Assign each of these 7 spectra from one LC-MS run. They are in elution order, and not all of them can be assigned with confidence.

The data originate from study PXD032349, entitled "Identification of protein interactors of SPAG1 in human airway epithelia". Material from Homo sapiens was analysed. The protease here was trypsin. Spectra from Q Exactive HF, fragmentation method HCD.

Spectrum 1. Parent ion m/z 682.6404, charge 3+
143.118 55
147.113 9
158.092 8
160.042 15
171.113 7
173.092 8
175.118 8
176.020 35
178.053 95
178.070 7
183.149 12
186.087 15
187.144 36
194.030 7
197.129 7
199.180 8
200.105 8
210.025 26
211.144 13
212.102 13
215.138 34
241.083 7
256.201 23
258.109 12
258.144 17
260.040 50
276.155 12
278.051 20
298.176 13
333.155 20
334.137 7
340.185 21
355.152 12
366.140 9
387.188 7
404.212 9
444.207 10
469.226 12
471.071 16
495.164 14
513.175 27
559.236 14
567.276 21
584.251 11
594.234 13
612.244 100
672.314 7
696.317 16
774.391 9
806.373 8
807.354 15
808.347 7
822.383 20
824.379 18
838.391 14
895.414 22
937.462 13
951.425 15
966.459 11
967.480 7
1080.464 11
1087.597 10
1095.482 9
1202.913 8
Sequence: [+42.0106]-DHAM[+15.9949]VPLEEAAQEYQEK
Certainty: 0.80
Fragment annotation:
143.118 55 ?
147.113 9 y1
158.092 8 ?
160.042 15 ?
171.113 7 ?
173.092 8 ?
175.118 8 ?
176.020 35 ?
178.053 95 ?
178.070 7 ?
183.149 12 ?
186.087 15 ?
187.144 36 ?
194.030 7 ?
197.129 7 ?
199.180 8 ?
200.105 8 ?
210.025 26 ?
211.144 13 ?
212.102 13 ?
215.138 34 ?
241.083 7 ?
256.201 23 ?
258.109 12 ?
258.144 17 y2-H2O
260.040 50 ?
276.155 12 y2
278.051 20 ?
298.176 13 ?
333.155 20 ?
334.137 7 ?
340.185 21 int. PLE
355.152 12 b6^2
366.140 9 b3
387.188 7 y3-NH3
404.212 9 y3
444.207 10 ?
469.226 12 int. PLEE
471.071 16 ?
495.164 14 b4-H2O
513.175 27 b4
559.236 14 ?
567.276 21 y4
584.251 11 a5
594.234 13 b5-H2O
612.244 100 b5
672.314 7 ?
696.317 16 y5
774.391 9 ?
806.373 8 y6-H2O
807.354 15 y6-NH3
808.347 7 ?
822.383 20 b7
824.379 18 y6
838.391 14 ?
895.414 22 y7
937.462 13 ?
951.425 15 b8
966.459 11 y8
967.480 7 ?
1080.464 11 b9
1087.597 10 ?
1095.482 9 ?
1202.913 8 ?

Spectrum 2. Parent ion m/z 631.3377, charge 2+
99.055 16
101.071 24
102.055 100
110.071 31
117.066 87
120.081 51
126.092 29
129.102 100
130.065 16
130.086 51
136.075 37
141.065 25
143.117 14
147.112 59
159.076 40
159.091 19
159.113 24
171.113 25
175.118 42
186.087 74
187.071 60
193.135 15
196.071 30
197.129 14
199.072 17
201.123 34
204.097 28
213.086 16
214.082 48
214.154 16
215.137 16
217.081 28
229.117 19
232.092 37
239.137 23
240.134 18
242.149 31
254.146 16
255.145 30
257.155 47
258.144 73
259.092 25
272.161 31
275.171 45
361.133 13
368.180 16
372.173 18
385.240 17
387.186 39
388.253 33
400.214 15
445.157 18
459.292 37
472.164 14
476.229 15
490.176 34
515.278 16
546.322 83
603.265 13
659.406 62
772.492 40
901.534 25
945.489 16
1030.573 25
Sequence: [+57.0215]-SSEELLSALQK
Certainty: 0.70
Fragment annotation:
99.055 16 ?
101.071 24 imm(Q)
102.055 100 imm(E)
110.071 31 ?
117.066 87 a1
120.081 51 ?
126.092 29 ?
129.102 100 y1-H2O
130.065 16 ?
130.086 51 y1-NH3
136.075 37 ?
141.065 25 ?
143.117 14 ?
147.112 59 y1
159.076 40 ?
159.091 19 ?
159.113 24 ?
171.113 25 ?
175.118 42 ?
186.087 74 ?
187.071 60 ?
193.135 15 ?
196.071 30 ?
197.129 14 ?
199.072 17 ?
201.123 34 ?
204.097 28 a2
213.086 16 ?
214.082 48 b2-H2O
214.154 16 ?
215.137 16 ?
217.081 28 ?
229.117 19 ?
232.092 37 b2
239.137 23 ?
240.134 18 ?
242.149 31 ?
254.146 16 ?
255.145 30 ?
257.155 47 ?
258.144 73 y2-NH3
259.092 25 ?
272.161 31 int. LSA
275.171 45 y2
361.133 13 b3
368.180 16 ?
372.173 18 int. EEL
385.240 17 int. LLSA
387.186 39 ?
388.253 33 y3
400.214 15 ?
445.157 18 ?
459.292 37 y4
472.164 14 b4-H2O
476.229 15 ?
490.176 34 b4
515.278 16 ?
546.322 83 y5
603.265 13 b5
659.406 62 y6
772.492 40 y7
901.534 25 y8
945.489 16 ?
1030.573 25 y9

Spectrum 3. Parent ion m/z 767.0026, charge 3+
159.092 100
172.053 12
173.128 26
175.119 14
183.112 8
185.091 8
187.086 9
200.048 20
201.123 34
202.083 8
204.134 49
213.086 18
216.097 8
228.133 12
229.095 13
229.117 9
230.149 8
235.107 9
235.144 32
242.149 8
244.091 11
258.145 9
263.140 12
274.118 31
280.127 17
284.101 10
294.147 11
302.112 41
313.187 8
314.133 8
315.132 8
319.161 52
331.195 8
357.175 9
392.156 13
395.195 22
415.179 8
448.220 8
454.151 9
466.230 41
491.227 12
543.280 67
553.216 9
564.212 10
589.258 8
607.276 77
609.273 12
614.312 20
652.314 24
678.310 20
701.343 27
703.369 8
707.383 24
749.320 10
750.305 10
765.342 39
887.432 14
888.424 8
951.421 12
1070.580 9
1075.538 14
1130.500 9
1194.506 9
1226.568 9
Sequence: YVNNYTNSFGGEWSAPDTM[+15.9949]K picked at isotope +2
Certainty: 0.90
Modified residues: oxidation on M19; Chemical formula: C101H141N25O35S; Protein: Tripartite motif-containing protein 29 (TRIM29, Q14134); Residues: 450-469; Stretches of unproven order: Y1-V2, Y5-F9, G10-E12, P16-D17, M19-K20
Fragment annotation:
159.092 100 imm(W)
172.053 12 ?
173.128 26 ?
175.119 14 ?
183.112 8 ?
185.091 8 ?
187.086 9 ?
200.048 20 ?
201.123 34 ?
202.083 8 ?
204.134 49 ?
213.086 18 ?
216.097 8 ?
228.133 12 ?
229.095 13 ?
229.117 9 ?
230.149 8 y2-CH4SO
235.107 9 ?
235.144 32 a2
242.149 8 ?
244.091 11 int. GGE
258.145 9 ?
263.140 12 b2
274.118 31 ?
280.127 17 ?
284.101 10 ?
294.147 11 y2
302.112 41 ?
313.187 8 ?
314.133 8 int. PDT
315.132 8 ?
319.161 52 ?
331.195 8 y3-CH4SO
357.175 9 ?
392.156 13 int. NNY
395.195 22 y3
415.179 8 ?
448.220 8 ?
454.151 9 ?
466.230 41 ?
491.227 12 b4
543.280 67 ?
553.216 9 ?
564.212 10 ?
589.258 8 y5-H2O
607.276 77 y5
609.273 12 ?
614.312 20 y6-CH4SO
652.314 24 ?
678.310 20 y6
701.343 27 y7-CH4SO
703.369 8 ?
707.383 24 ?
749.320 10 ?
750.305 10 ?
765.342 39 y7
887.432 14 ?
888.424 8 ?
951.421 12 y8
1070.580 9 ?
1075.538 14 ?
1130.500 9 y11-CH4SO
1194.506 9 y11
1226.568 9 ?

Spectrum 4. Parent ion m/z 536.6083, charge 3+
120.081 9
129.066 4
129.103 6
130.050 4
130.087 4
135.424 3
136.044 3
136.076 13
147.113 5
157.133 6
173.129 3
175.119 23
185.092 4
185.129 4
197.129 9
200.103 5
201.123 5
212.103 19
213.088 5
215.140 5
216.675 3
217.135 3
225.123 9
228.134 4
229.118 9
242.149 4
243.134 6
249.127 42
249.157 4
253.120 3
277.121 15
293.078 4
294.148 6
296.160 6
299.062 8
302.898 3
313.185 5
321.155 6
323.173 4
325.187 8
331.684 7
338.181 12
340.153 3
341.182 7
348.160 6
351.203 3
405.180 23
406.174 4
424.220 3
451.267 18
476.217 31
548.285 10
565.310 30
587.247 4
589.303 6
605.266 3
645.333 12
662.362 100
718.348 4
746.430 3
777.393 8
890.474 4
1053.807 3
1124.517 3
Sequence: M[+31.9898]IQALELDPNLYR
Certainty: 0.85
Modified residues: dioxidation on M1; Chemical formula: C70H114N18O23S; Protein: Myosin-14 (MYH14, Q7Z406); Residues: 767-779; Stretches of unproven order: M1-I2
Fragment annotation:
120.081 9 ?
129.066 4 ?
129.103 6 ?
130.050 4 ?
130.087 4 ?
135.424 3 ?
136.044 3 a1
136.076 13 imm(Y)
147.113 5 ?
157.133 6 int. AL-CO
173.129 3 ?
175.119 23 y1
185.092 4 int. DP-CO
185.129 4 int. AL
197.129 9 ?
200.103 5 int. QA
201.123 5 int. LD-CO
212.103 19 int. PN
213.088 5 int. DP
215.140 5 int. LE-CO
216.675 3 ?
217.135 3 ?
225.123 9 int. LE-H2O
228.134 4 int. NL
229.118 9 int. LD
242.149 4 int. IQ
243.134 6 int. LE
249.127 42 a2
249.157 4 ?
253.120 3 ?
277.121 15 b2
293.078 4 ?
294.148 6 ?
296.160 6 ?
299.062 8 ?
302.898 3 ?
313.185 5 int. IQA
321.155 6 y2-NH3
323.173 4 y5-NH3^2
325.187 8 int. PNL
331.684 7 y5^2
338.181 12 y2
340.153 3 ?
341.182 7 ?
348.160 6 ?
351.203 3 ?
405.180 23 b3
406.174 4 ?
424.220 3 ?
451.267 18 y3
476.217 31 b4
548.285 10 y4-NH3
565.310 30 y4
587.247 4 ?
589.303 6 b5
605.266 3 ?
645.333 12 y5-NH3
662.362 100 y5
718.348 4 b6
746.430 3 ?
777.393 8 y6
890.474 4 y7
1053.807 3 ?
1124.517 3 ?

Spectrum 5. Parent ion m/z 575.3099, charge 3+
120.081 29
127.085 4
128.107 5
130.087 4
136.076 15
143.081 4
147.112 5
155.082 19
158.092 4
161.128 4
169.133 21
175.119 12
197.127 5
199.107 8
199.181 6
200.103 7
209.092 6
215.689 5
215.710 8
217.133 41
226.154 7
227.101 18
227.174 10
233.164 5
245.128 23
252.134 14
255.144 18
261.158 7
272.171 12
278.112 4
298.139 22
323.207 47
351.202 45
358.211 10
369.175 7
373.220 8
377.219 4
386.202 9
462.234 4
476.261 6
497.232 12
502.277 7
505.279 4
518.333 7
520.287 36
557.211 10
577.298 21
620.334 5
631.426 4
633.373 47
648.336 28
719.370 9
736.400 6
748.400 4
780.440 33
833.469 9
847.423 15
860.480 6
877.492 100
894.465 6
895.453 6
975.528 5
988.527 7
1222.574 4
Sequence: PGPVPEAAQPFLFTPR
Certainty: 0.99
Modified residues: none; Chemical formula: C82H122N20O21; Protein: Myosin-14 (MYH14, Q7Z406); Residues: 17-32; Stretches of unproven order: P1-G2, P5-E6
Fragment annotation:
120.081 29 imm(F)
127.085 4 a2
128.107 5 ?
130.087 4 ?
136.076 15 ?
143.081 4 int. AA
147.112 5 ?
155.082 19 b2
158.092 4 y1-NH3
161.128 4 ?
169.133 21 int. PV-CO
175.119 12 y1
197.127 5 int. PV
199.107 8 int. TP
199.181 6 ?
200.103 7 int. AQ
209.092 6 int. PE-H2O
215.689 5 ?
215.710 8 ?
217.133 41 int. PF-CO
226.154 7 ?
227.101 18 int. PE
227.174 10 ?
233.164 5 int. FL-CO
245.128 23 int. PF
252.134 14 b3
255.144 18 y2-NH3
261.158 7 int. FL
272.171 12 y2
278.112 4 ?
298.139 22 int. PEA
323.207 47 a4
351.202 45 b4
358.211 10 int. PFL
369.175 7 int. PEAA
373.220 8 y3
377.219 4 ?
386.202 9 ?
462.234 4 ?
476.261 6 ?
497.232 12 int. PEAAQ
502.277 7 y4-H2O
505.279 4 int. PFLF
518.333 7 ?
520.287 36 y4
557.211 10 ?
577.298 21 b6
620.334 5 ?
631.426 4 ?
633.373 47 y5
648.336 28 b7
719.370 9 b8
736.400 6 ?
748.400 4 ?
780.440 33 y6
833.469 9 ?
847.423 15 b9
860.480 6 ?
877.492 100 y7
894.465 6 ?
895.453 6 ?
975.528 5 ?
988.527 7 y8-NH3
1222.574 4 ?

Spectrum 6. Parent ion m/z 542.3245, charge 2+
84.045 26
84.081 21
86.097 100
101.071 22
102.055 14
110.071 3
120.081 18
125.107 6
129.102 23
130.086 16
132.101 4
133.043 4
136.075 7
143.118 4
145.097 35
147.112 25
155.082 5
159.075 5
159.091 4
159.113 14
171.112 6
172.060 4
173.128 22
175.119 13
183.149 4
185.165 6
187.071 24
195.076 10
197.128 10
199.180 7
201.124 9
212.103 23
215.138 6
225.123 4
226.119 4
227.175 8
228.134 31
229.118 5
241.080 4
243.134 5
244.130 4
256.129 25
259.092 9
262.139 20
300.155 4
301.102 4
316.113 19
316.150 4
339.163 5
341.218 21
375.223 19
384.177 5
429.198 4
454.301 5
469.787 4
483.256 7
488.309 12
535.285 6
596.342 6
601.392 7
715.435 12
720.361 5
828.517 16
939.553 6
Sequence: [+26.0157]-TQLNLLLDK
Certainty: 0.90
Modified residues: an acetaldehyde adduct on the N-terminus; Protein: Unconventional myosin-VI (MYO6, Q9UM54); Residues: 649-657; Stretches of unproven order: T1-Q2
Fragment annotation:
84.045 26 imm(Q-NH3)
84.081 21 imm(K-NH3)
86.097 100 imm(L/I)
101.071 22 imm(Q)
102.055 14 ?
110.071 3 ?
120.081 18 ?
125.107 6 ?
129.102 23 y1-H2O
130.086 16 y1-NH3
132.101 4 ?
133.043 4 ?
136.075 7 ?
143.118 4 ?
145.097 35 ?
147.112 25 y1
155.082 5 ?
159.075 5 ?
159.091 4 ?
159.113 14 ?
171.112 6 ?
172.060 4 ?
173.128 22 ?
175.119 13 ?
183.149 4 ?
185.165 6 ?
187.071 24 ?
195.076 10 ?
197.128 10 ?
199.180 7 int. LL-CO
201.124 9 int. LD-CO
212.103 23 ?
215.138 6 ?
225.123 4 ?
226.119 4 ?
227.175 8 int. LL
228.134 31 a2
229.118 5 int. LD
241.080 4 ?
243.134 5 ?
244.130 4 y2-H2O
256.129 25 b2
259.092 9 ?
262.139 20 y2
300.155 4 ?
301.102 4 ?
316.113 19 ?
316.150 4 ?
339.163 5 ?
341.218 21 a3
375.223 19 y3
384.177 5 ?
429.198 4 ?
454.301 5 int. LNLL
469.787 4 y8-H2O^2
483.256 7 b4
488.309 12 y4
535.285 6 ?
596.342 6 b5
601.392 7 y5
715.435 12 y6
720.361 5 ?
828.517 16 y7
939.553 6 y8-NH3

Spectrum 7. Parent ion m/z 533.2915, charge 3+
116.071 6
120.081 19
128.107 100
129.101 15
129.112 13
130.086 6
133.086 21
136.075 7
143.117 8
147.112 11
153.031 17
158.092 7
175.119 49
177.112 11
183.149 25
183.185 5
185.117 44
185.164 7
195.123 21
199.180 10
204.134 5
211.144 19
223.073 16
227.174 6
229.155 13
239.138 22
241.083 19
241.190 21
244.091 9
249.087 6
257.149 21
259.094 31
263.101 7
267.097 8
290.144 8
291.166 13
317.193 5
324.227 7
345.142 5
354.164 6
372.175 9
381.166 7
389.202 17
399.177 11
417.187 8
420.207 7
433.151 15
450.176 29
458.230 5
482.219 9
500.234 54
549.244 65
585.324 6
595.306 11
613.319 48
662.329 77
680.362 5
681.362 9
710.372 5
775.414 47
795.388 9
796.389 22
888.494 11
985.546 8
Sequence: [+42.0106]-LTDQLPLIIVC[+57.0215]DR
Certainty: 0.85
Modified residues: acetylation on the N-terminus and carbamidomethylation on C11; Chemical formula: C70H120N18O22S; Stretches of unproven order: L1-T2
Fragment annotation:
116.071 6 ?
120.081 19 ?
128.107 100 a1
129.101 15 ?
129.112 13 imm(R)
130.086 6 ?
133.086 21 ?
136.075 7 ?
143.117 8 ?
147.112 11 ?
153.031 17 ?
158.092 7 y1-NH3
175.119 49 y1
177.112 11 ?
183.149 25 int. LP-CO
183.185 5 ?
185.117 44 ?
185.164 7 ?
195.123 21 ?
199.180 10 int. LI-CO
204.134 5 ?
211.144 19 int. LP
223.073 16 ?
227.174 6 int. LI
229.155 13 a2
239.138 22 b2-H2O
241.083 19 ?
241.190 21 ?
244.091 9 int. DQ
249.087 6 ?
257.149 21 b2
259.094 31 ?
263.101 7 ?
267.097 8 ?
290.144 8 y2
291.166 13 ?
317.193 5 ?
324.227 7 int. LPL
345.142 5 int. TDQ
354.164 6 b3-H2O
372.175 9 b3
381.166 7 ?
389.202 17 ?
399.177 11 ?
417.187 8 ?
420.207 7 ?
433.151 15 y3-NH3
450.176 29 y3
458.230 5 ?
482.219 9 b4-H2O
500.234 54 b4
549.244 65 y4
585.324 6 a5
595.306 11 b5-H2O
613.319 48 b5
662.329 77 y5
680.362 5 ?
681.362 9 ?
710.372 5 b6
775.414 47 y6
795.388 9 ?
796.389 22 ?
888.494 11 y7
985.546 8 y8